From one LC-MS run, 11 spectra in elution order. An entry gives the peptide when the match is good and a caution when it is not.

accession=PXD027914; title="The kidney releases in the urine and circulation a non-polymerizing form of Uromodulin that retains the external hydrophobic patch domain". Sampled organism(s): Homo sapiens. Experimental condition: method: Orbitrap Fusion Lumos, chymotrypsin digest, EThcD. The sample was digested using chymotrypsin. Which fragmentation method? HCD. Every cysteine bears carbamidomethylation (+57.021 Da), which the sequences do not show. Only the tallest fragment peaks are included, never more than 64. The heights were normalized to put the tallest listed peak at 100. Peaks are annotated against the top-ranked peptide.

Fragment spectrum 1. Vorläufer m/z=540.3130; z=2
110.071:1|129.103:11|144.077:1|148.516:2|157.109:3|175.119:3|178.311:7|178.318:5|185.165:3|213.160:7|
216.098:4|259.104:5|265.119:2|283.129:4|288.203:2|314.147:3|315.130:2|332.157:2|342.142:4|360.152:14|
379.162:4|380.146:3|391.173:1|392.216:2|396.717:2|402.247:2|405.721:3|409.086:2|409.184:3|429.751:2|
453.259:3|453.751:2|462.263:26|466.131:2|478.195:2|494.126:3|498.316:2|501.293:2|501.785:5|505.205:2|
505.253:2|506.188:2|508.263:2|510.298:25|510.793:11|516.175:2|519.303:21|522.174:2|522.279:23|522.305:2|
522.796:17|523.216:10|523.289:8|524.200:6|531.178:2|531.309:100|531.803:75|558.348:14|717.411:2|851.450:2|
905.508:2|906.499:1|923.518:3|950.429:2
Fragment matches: 175.12 y1 +R, 288.20 y2 +I, 558.35 y4 +NR, 405.72 y6(2+) +HD, 923.52 y7 +I, 462.26 y7(2+), 522.28 b4, 396.72 b6(2+) +NR, 905.51 b7 +I, 453.26 b7(2+), 157.11 y1-H2O, 906.50 y7-NH3, 453.75 y7-NH3(2+), 505.25 b4-NH3, 531.31 p-H2O(2+), 531.80 p-NH3(2+), 110.07 H immonium
Proposed peptide: RIHDNRIR (near certain, 98%)
Error: +0.6 ppm | Precursor neutral mass: 1078.611 Da | Termini: one end was not made by the enzyme

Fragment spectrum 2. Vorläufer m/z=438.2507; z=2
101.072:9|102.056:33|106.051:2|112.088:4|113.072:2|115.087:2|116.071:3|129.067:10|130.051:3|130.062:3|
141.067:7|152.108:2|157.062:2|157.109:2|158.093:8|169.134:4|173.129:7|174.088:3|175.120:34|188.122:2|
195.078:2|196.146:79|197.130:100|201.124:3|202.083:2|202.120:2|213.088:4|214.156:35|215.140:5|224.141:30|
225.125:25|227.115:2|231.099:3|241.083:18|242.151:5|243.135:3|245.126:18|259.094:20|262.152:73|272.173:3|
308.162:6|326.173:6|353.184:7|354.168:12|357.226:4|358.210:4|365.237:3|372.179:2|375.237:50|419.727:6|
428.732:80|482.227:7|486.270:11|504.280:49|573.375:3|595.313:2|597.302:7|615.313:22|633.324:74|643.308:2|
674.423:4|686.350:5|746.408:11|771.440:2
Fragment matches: no assignments
Proposed peptide: none found
Precursor neutral mass: 874.487 Da

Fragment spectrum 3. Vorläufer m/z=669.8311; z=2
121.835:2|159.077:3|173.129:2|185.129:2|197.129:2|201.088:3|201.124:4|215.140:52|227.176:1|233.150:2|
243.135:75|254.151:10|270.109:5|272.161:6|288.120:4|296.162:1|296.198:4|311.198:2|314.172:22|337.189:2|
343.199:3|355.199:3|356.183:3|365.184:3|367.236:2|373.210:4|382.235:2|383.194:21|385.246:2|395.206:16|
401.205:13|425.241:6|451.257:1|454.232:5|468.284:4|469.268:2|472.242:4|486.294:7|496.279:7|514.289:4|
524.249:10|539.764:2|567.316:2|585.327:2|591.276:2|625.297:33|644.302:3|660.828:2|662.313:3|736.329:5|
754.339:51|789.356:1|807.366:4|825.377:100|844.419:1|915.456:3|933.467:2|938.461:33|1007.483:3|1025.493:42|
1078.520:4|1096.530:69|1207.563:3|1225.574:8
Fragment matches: 395.21 y3 +GRY, 524.25 y4 +E, 625.30 y5 +T, 754.34 y6 +E, 825.38 y7 +A, 938.46 y8 +L, 1025.49 y9 +S, 1096.53 y10 +A, 1225.57 y11 +E, 243.14 b2 +LE, 314.17 b3 +A, 401.21 b4 +S, 514.29 b5 +L, 585.33 b6 +A, 736.33 y6-H2O, 807.37 y7-H2O, 1007.48 y9-H2O, 1078.52 y10-H2O, 539.76 y10-H2O(2+), 1207.56 y11-H2O, 296.16 b3-H2O, 383.19 b4-H2O, 496.28 b5-H2O, 567.32 b6-H2O, 215.14 a2, 373.21 a4, 486.29 a5, 660.83 p-H2O(2+), 159.08 int AS, 173.13 int SL-CO, 185.13 int LA, 201.09 int EA, 201.12 int SL, 254.15 int ASL-H2O, 270.11 int EAS-H2O, 272.16 int ASL, 288.12 int EAS, 343.20 int ASLA
Proposed peptide: LEASLAETEGRY (near certain, 99%)
Error: +1.0 ppm | Precursor neutral mass: 1337.648 Da | Termini: one end was not made by the enzyme

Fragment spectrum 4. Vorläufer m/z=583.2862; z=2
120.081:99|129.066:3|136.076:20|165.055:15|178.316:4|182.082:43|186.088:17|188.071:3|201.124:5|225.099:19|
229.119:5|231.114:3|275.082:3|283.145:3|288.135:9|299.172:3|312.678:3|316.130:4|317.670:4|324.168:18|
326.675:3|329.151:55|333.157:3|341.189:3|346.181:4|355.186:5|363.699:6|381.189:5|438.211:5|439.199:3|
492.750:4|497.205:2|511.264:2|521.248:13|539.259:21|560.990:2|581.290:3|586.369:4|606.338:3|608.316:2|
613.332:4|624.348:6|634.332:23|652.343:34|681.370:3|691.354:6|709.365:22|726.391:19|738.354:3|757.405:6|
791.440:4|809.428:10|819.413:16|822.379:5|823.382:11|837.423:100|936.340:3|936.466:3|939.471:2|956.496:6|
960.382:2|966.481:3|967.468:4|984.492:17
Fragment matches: 182.08 y1 +Y, 329.15 y2 +F, 225.10 b2 +SH, 324.17 b3 +V, 381.19 b4 +G, 438.21 b5 +G, 539.26 b6 +T, 652.34 b7 +L, 326.68 b7(2+), 709.37 b8 +G, 355.19 b8(2+), 837.42 b9 +Q, 984.49 b10 +F, 492.75 b10(2+), 439.20 y3-H2O, 497.21 y4-NH3, 521.25 b6-H2O, 634.33 b7-H2O, 317.67 b7-H2O(2+), 691.35 b8-H2O, 346.18 b8-H2O(2+), 819.41 b9-H2O, 966.48 b10-H2O, 967.47 b10-NH3, 511.26 a6, 624.35 a7, 681.37 a8, 809.43 a9, 956.50 a10, 186.09 int GQ, 299.17 int LGQ, 333.16 int GQF, 120.08 F immonium, 136.08 Y immonium
Proposed peptide: SHVGGTLGQFY (near certain, 99%)
Error: +1.3 ppm | Precursor neutral mass: 1164.558 Da | Termini: one end was not made by the enzyme

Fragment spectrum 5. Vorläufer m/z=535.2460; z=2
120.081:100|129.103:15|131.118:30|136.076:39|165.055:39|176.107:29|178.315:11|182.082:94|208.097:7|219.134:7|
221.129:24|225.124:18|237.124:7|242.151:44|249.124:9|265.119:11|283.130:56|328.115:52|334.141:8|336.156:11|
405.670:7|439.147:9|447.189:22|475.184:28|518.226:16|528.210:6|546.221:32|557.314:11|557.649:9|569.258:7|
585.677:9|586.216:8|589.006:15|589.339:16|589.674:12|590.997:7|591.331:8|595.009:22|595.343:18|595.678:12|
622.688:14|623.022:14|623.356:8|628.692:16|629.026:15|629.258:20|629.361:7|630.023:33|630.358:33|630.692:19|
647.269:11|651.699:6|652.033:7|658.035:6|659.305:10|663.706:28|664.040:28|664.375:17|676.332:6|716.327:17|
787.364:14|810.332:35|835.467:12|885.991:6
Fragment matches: 182.08 y1 +Y, 283.13 y2 +T, 242.15 b2 +LQ, 569.26 b5 +PDD, 716.33 b6 +F, 787.36 b7 +A, 265.12 y2-H2O, 336.16 y3-H2O, 810.33 y7-H2O, 225.12 b2-NH3, 328.12 int PDD, 334.14 int DFA, 475.18 int PDDF, 546.22 int PDDFA, 647.27 int PDDFAT, 120.08 F immonium, 136.08 Y immonium
Proposed peptide: LQPDDFATY (near certain, 99%)
Error: +1.0 ppm | Precursor neutral mass: 1068.477 Da | Termini: one end was not made by the enzyme

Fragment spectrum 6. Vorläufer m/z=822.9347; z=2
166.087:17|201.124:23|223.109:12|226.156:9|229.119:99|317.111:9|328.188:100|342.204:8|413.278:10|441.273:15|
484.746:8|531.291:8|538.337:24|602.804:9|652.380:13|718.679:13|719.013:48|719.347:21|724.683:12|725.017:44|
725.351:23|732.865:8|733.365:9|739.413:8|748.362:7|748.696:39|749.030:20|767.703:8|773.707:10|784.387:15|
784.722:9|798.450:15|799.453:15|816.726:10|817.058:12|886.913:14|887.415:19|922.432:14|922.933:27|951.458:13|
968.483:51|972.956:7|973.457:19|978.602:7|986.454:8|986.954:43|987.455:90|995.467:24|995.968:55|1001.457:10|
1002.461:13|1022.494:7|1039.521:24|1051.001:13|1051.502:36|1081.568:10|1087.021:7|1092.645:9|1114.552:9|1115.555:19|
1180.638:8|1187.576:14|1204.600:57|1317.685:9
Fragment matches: 166.09 y1 +F, 1204.60 y12, 602.80 y12(2+), 1317.69 y13 +L, 229.12 b2 +VE, 328.19 b3 +V, 441.27 b4 +L, 978.60 b10, 1092.65 b11 +N, 1187.58 y12-NH3, 201.12 a2, 413.28 a4, 317.11 int SND, 342.20 int EVL, 538.34 int PKAGAL
Proposed peptide: VEVLPKAGALNSNDAF (very likely, 90%)
Error: +1.8 ppm | Precursor neutral mass: 1643.855 Da | Termini: one end was not made by the enzyme

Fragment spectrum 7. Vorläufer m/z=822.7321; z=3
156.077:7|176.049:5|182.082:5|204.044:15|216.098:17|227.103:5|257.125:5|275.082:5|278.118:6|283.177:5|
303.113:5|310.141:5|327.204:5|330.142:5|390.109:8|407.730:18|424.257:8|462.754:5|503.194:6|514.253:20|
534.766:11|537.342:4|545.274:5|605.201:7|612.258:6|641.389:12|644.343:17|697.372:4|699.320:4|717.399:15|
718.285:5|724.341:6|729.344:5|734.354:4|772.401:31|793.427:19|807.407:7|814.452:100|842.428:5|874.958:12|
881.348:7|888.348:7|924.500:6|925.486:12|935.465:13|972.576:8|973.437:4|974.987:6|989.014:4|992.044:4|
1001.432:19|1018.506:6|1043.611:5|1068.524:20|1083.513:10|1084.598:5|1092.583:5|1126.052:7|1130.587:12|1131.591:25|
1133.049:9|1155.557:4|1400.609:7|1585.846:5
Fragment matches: 278.12 y2 +CV, 717.40 y6, 814.45 y7 +P, 407.73 y7(2+), 1585.85 y14, 793.43 y14(2+), 874.96 y15(2+) +Y, 989.01 y17(2+) +DI, 1126.05 y19(2+) +NC, 216.10 b2 +SQ, 330.14 b3 +N, 605.20 b5 +CD, 718.29 b6 +I, 881.35 b7 +Y, 924.50 y8-H2O, 925.49 y8-NH3, 462.75 y8-H2O(2+), 283.18 int PGK, 327.20 int PTK, 390.11 int NCD, 424.26 int PPTK, 503.19 int NCDI, 537.34 int PPTKI, 545.27 int PGKDF, 644.34 int PGKDFV, 697.37 int PPTKIC
Proposed peptide: SQNCDIYPGKDFVQPPTKICV (very likely, 90%)
Error: +1.0 ppm | Precursor neutral mass: 2465.174 Da | Termini: one end was not made by the enzyme

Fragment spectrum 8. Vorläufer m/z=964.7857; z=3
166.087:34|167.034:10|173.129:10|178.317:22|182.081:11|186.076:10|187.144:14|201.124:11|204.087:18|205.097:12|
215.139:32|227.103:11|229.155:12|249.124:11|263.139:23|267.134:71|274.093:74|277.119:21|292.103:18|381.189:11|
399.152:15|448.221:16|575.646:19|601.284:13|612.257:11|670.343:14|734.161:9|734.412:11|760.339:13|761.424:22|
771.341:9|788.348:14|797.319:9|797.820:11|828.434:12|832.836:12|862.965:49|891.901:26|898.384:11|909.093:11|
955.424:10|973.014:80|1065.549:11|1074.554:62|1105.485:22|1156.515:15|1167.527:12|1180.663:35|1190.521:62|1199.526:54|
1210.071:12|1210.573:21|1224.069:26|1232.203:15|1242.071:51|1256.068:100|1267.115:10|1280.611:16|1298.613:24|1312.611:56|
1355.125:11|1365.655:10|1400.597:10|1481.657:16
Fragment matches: 166.09 y1 +F, 267.13 y2 +T, 828.43 b8, 891.90 b15(2+), 1105.49 b19(2+), 1199.53 b21(2+) +TS, 1256.07 b22(2+) +I, 1312.61 b23(2+) +I, 249.12 y2-H2O, 1190.52 b21-H2O(2+)
Proposed peptide: TRQGSAQVM(ox)MDFEERPNTDTSIITF as its M+2 isotope (toss-up, 45%); TRQGSAQVMM(ox)DFEERPNTDTSIITF as its M+2 isotope (toss-up, 45%)
The site of the modification is ambiguous.
Precursor neutral mass: 2891.335 Da (M+2 peak)

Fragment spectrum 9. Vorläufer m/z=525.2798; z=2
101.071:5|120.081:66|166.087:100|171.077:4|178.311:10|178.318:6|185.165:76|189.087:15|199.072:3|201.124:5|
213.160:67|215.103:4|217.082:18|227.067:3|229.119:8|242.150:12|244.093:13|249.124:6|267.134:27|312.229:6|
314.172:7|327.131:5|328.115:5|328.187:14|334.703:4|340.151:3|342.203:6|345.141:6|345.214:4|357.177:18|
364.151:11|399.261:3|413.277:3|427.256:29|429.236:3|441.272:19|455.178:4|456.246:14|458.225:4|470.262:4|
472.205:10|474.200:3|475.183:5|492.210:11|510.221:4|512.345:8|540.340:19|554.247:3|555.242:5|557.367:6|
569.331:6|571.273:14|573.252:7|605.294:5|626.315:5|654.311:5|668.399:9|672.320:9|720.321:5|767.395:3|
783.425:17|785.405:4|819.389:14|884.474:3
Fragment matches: 166.09 y1 +F, 267.13 y2 +T, 510.22 y4 +QD, 213.16 b2 +LV, 312.23 b3 +V, 427.26 b4 +D, 540.34 b5 +L, 668.40 b6 +Q, 783.43 b7 +D, 884.47 b8 +T, 249.12 y2-H2O, 364.15 y3-H2O, 492.21 y4-H2O, 605.29 y5-H2O, 720.32 y6-H2O, 819.39 y7-H2O, 185.17 a2, 399.26 a4, 512.35 a5, 189.09 int DT-CO, 199.07 int DT-H2O, 201.12 int DL-CO, 215.10 int VD, 217.08 int DT, 229.12 int DL, 242.15 int LQ, 244.09 int QD, 314.17 int VVD, 327.13 int QDT-H2O, 328.19 int VDL, 345.14 int QDT, 357.18 int DLQ, 456.25 int VDLQ, 458.23 int LQDT, 472.21 int DLQD, 101.07 Q immonium, 120.08 F immonium
Proposed peptide: LVVDLQDTF (near certain, 99%)
Error: +0.9 ppm | Precursor neutral mass: 1048.545 Da | Termini: one end was not made by the enzyme

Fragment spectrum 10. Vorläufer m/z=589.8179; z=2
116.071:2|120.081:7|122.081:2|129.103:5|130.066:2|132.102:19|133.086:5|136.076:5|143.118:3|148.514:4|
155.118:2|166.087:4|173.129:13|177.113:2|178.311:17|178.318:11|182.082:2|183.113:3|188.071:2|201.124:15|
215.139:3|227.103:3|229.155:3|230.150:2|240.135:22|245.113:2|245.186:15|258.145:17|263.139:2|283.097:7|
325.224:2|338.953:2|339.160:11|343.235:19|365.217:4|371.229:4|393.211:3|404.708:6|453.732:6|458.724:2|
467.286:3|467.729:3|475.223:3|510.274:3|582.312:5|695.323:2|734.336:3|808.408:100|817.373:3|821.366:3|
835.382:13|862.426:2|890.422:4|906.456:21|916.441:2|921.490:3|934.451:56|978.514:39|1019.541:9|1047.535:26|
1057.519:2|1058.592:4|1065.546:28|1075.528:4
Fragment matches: 132.10 y1 +L, 245.19 y2 +L, 582.31 y5 +D(na)TV, 808.41 y7 +PE, 921.49 y8 +L, 978.51 y9 +G, 1065.55 y10 +S, 201.12 b2 +LS, 258.15 b3 +G, 371.23 b4 +L, 734.34 b7 +PED(na), 835.38 b8 +T, 934.45 b9 +V, 1047.54 b10 +L, 183.11 b2-H2O, 240.14 b3-H2O, 817.37 b8-H2O, 916.44 b9-H2O, 173.13 a2, 230.15 a3, 343.24 a4, 906.46 a9, 1019.54 a10, 227.10 int PE
Proposed peptide: LSGLPEDTVLL + a sodium ion in place of a proton (+21.982 Da) (site open) (very likely, 90%)
Precursor neutral mass: 1177.621 Da

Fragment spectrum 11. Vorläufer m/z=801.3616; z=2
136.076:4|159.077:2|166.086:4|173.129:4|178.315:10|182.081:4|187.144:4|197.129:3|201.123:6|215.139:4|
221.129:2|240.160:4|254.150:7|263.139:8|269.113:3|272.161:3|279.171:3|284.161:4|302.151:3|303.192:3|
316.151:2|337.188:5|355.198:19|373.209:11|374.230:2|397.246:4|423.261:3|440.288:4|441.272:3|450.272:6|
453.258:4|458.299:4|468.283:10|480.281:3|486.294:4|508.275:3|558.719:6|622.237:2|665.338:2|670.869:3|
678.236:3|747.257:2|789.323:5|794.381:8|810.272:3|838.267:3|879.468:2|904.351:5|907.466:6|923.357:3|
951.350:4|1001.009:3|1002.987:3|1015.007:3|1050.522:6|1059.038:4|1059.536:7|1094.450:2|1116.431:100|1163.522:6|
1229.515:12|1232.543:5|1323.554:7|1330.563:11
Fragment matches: 166.09 y1 +F, 279.17 y2 +L, 789.32 y7, 904.35 y8 +D, 1116.43 y10 +PD, 1229.52 y11 +L, 1330.56 y12 +T, 159.08 b2 +AS, 272.16 b3 +L, 373.21 b4 +T, 486.29 b5 +L, 1163.52 b12, 1323.55 b13 +C, 254.15 b3-H2O, 355.20 b4-H2O, 468.28 b5-H2O, 458.30 a5, 173.13 int SL-CO, 187.14 int LT-CO, 197.13 int LT-H2O, 201.12 int SL, 215.14 int LT
Proposed peptide: ASLTLPDDAAADCLF plus a sodium ion in place of a proton (+21.982 Da), site not determined (very likely, 90%)
Precursor neutral mass: 1600.709 Da